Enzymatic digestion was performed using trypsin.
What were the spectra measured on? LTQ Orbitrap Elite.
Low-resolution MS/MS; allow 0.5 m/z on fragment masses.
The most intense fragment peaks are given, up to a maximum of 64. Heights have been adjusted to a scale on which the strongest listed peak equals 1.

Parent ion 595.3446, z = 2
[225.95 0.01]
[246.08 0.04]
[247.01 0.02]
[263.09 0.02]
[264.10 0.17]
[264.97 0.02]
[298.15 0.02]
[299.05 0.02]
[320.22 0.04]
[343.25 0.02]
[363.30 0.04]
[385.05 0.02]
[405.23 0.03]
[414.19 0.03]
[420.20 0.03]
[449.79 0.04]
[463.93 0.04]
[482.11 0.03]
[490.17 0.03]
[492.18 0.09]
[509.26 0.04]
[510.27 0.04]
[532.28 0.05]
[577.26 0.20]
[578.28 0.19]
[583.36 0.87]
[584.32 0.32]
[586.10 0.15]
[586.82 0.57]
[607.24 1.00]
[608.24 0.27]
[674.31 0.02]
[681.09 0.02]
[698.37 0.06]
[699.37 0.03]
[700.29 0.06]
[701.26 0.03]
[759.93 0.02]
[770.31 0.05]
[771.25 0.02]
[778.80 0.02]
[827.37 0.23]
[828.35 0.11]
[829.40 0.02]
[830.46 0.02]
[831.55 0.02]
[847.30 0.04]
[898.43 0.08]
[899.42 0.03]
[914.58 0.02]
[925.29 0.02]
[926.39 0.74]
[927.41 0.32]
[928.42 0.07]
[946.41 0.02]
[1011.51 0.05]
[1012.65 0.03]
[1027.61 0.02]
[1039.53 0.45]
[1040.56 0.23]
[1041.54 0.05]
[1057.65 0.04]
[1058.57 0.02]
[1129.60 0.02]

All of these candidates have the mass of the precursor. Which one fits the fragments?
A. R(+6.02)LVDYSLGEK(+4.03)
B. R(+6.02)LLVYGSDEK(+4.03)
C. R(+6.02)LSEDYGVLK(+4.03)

Selected: C, R(+6.02)LSEDYGVLK(+4.03). Matched b and y ions by option: 6 for A, 4 for B and 15 for C.

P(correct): 99%
Marked peaks:
  607.24 b5
  583.36 y5
  926.39 b8
  586.82 prec-H2O^2
  1039.53 b9
  927.41 b8 isotope
  584.32 y5 isotope
  608.24 b5 isotope
  1040.56 b9 isotope
  827.37 y7 or b7
  264.10 y2
  492.18 b4
  898.43 a8
  698.37 y6
  1011.51 a9
  770.31 b6
  246.08 y2-H2O
  420.20 y4
  699.37 y6 isotope
  771.25 b6 isotope
  1027.61 y9